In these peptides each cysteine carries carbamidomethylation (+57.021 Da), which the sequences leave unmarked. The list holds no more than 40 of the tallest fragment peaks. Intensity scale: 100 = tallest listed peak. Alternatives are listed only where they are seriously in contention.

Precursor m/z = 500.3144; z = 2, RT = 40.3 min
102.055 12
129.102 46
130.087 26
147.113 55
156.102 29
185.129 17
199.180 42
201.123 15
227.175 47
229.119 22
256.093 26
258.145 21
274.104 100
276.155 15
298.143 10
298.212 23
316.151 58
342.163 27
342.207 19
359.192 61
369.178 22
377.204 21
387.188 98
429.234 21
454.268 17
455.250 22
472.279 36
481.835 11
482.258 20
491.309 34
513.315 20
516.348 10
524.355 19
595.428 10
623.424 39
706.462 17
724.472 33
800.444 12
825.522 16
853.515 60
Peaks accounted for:
immonium E: 102.06
y_1-H2O: 129.10
y_1-NH3: 130.09
y_1: 147.11
b_1: 156.10
y_2-H2O: 258.15
y_2: 276.16
y_3-H2O: 359.19
y_3: 377.20
precursor-H2O++: 491.31
b_4: 524.36
a_5: 595.43
b_5: 623.42
b_6-H2O: 706.46
b_6: 724.47
a_7: 825.52
b_7: 853.52
Peptide matches: {"(ac)-LRVLVTEK": "80%", "another sequence or form": "20%"}
Neutral mass: 998.614 Da

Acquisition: Sample conditions: run type: standard; material: synthetic tryptic peptide pool. Precursors were fragmented using HCD; instrument: Orbitrap Fusion ETD. Material: synthetic peptides.